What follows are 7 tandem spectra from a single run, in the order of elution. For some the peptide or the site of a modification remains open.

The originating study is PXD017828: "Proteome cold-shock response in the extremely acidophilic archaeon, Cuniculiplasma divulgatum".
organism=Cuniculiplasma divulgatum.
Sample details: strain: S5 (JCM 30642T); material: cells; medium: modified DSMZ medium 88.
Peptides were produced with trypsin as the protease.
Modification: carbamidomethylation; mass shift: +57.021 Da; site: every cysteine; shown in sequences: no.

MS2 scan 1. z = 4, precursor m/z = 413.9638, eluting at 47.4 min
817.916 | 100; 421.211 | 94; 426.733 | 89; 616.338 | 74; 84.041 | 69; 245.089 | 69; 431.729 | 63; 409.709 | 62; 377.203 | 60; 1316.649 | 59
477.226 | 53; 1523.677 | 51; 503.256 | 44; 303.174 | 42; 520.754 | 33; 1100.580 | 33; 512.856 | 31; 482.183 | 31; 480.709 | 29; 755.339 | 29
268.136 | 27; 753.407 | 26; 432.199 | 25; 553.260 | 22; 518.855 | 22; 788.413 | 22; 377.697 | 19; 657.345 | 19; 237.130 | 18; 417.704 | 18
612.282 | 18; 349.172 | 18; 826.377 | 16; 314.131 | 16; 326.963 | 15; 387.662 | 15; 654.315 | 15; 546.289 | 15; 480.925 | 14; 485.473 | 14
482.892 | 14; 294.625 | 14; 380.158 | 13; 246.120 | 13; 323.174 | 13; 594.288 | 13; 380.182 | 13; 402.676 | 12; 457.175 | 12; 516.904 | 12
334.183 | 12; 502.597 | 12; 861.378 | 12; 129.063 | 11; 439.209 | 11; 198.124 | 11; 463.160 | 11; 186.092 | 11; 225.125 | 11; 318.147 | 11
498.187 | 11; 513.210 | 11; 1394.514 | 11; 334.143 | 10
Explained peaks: {"b4-NH3": 421.211, "y7²⁺": 426.733, "y5": 616.338, "prec-NH3⁴⁺": 409.709, "y6²⁺": 377.203, "y4": 503.256, "y2": 303.174, "y9": 1100.580, "y6": 753.407, "b5": 553.260, "internal PDT": 314.131, "b6": 654.315, "y12³⁺": 480.925, "b3-H2O": 323.174}
Assignment: ET[Dehydrated]KPDTFVHLAEQR 45%; else E[Dehydrated]TKPDTFVHLAEQR 25%; else ETKPDT[Dehydrated]FVHLAEQR 10%; else ETKPD[Dehydrated]TFVHLAEQR 5%

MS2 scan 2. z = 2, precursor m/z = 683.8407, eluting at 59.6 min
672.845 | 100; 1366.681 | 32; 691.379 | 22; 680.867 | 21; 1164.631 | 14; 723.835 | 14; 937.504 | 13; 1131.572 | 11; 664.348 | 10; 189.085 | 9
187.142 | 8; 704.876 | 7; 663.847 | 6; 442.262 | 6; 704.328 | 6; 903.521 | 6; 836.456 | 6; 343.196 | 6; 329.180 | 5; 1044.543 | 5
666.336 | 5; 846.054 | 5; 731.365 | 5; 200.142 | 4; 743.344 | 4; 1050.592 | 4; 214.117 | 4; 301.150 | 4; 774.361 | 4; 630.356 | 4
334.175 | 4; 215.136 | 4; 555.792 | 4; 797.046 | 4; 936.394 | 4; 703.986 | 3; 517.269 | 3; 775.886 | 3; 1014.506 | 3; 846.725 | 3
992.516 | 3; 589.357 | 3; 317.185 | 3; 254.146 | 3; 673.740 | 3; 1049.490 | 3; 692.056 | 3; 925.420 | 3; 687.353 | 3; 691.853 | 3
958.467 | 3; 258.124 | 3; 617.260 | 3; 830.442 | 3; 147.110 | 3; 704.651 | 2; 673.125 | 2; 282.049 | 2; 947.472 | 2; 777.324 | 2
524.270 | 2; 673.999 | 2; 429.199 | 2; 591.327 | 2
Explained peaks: {"prec": 1366.681, "b5": 442.262, "b4": 343.196, "b3-H2O": 254.146, "y9": 925.420}
Assignment: ATVAVQGFGNAGQF 50%

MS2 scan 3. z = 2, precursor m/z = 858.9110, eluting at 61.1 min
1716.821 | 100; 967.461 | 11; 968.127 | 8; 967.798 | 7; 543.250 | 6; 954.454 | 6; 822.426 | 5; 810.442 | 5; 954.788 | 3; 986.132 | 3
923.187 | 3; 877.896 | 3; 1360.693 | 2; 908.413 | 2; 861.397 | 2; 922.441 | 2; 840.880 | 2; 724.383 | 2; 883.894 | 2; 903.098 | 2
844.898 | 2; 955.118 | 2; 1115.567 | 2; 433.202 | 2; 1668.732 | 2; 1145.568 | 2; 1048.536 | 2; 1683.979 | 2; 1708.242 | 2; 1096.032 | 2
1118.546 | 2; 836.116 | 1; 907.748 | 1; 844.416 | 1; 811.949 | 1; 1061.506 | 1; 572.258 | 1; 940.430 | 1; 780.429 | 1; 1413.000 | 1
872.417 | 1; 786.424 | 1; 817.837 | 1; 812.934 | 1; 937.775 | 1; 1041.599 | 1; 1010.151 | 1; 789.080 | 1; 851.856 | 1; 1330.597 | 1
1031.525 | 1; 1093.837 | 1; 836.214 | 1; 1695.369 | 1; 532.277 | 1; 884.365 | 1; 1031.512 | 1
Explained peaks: {"prec": 1716.821, "y5": 543.250, "y10": 1145.568, "b9": 1061.506, "b5": 572.258, "y9": 1031.512}
Assignment: ETNNLNFDLLSDHGK 55%

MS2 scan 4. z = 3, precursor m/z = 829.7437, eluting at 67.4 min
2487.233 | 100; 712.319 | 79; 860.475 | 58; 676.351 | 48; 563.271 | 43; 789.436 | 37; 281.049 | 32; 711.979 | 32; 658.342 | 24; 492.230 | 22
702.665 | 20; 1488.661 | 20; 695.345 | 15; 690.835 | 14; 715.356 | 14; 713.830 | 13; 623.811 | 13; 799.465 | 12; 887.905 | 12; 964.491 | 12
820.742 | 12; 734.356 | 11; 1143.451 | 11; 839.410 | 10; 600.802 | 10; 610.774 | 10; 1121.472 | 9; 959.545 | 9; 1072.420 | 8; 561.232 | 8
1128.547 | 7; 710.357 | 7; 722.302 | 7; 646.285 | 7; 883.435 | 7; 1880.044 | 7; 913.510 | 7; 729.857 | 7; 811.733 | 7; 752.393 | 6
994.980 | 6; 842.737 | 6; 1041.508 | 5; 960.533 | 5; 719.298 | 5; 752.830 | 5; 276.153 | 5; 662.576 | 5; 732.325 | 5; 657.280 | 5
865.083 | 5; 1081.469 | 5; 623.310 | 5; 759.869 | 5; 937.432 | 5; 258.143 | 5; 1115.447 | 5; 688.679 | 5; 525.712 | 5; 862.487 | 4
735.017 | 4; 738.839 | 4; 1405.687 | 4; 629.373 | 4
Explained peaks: {"prec": 2487.233, "b14-NH3²⁺": 715.356, "b12²⁺": 623.811, "b9": 964.491, "y10": 1128.547, "y7": 883.435, "y6": 752.393, "y9": 1041.508, "y8-NH3": 937.432}
Assignment: EAIEIHN[Deamidated]GVPQGLSSAMFTTDLR 60%

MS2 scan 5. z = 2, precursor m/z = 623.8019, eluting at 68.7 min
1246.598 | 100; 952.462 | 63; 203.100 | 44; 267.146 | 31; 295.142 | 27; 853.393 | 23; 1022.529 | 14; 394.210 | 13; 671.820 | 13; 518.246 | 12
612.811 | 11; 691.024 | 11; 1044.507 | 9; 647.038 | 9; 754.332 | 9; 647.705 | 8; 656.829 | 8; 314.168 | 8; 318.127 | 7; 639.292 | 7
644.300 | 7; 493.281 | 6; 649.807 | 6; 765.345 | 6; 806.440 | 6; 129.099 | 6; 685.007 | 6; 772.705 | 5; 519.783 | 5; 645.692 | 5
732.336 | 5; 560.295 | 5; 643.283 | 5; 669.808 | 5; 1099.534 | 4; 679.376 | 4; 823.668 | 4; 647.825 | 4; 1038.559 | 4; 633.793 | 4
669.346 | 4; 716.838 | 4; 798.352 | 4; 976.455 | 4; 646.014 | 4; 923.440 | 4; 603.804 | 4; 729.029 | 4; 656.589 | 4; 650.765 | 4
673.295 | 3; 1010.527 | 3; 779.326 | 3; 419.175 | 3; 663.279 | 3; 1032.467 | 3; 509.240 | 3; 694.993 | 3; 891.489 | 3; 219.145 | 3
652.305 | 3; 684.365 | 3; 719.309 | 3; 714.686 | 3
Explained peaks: nothing assigned
Assignment: unknown

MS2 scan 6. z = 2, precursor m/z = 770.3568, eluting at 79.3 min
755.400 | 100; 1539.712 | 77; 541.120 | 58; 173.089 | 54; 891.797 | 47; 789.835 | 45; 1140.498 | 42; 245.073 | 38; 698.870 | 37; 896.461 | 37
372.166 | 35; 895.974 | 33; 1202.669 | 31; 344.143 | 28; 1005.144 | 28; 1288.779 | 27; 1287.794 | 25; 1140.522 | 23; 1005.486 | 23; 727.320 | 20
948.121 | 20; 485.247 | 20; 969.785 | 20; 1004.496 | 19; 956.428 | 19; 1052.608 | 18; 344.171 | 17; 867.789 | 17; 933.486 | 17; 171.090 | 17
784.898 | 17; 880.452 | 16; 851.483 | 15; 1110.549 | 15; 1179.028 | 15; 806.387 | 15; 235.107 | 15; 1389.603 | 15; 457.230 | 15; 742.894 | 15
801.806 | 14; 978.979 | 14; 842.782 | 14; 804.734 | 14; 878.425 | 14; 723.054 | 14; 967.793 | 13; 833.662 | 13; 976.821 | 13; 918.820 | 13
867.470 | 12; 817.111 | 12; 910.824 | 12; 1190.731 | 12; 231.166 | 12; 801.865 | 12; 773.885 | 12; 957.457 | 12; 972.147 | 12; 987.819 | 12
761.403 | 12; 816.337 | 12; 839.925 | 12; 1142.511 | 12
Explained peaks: {"prec": 1539.712, "y2": 173.089, "y6": 727.320}
Assignment: VGEEIDGIFFEMPG 50%

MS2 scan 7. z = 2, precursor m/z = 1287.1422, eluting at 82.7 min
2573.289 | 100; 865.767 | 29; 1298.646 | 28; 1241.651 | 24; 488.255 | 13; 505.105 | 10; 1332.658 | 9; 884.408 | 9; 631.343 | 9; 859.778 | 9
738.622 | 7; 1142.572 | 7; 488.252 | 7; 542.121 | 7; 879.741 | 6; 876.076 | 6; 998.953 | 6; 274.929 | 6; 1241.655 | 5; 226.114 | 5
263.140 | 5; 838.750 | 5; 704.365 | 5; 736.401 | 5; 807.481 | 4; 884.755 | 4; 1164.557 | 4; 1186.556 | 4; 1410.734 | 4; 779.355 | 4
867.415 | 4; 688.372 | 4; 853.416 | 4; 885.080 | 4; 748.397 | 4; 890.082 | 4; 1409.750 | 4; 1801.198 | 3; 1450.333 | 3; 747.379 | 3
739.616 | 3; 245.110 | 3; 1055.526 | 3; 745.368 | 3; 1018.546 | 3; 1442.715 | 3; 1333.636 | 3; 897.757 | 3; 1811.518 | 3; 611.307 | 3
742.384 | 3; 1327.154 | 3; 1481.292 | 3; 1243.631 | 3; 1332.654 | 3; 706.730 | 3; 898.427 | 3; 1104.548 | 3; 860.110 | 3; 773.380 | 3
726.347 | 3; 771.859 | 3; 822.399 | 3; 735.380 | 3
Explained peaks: {"prec": 2573.289, "b12": 1241.651, "y4": 488.255, "b6": 631.343, "b11": 1142.572, "y2": 263.140, "y10": 1164.557, "b7": 688.372, "y7": 853.416, "b14": 1409.750, "y12": 1332.654}
Assignment: AIADFIGPEIDVPAPDVYTTPQIM 90%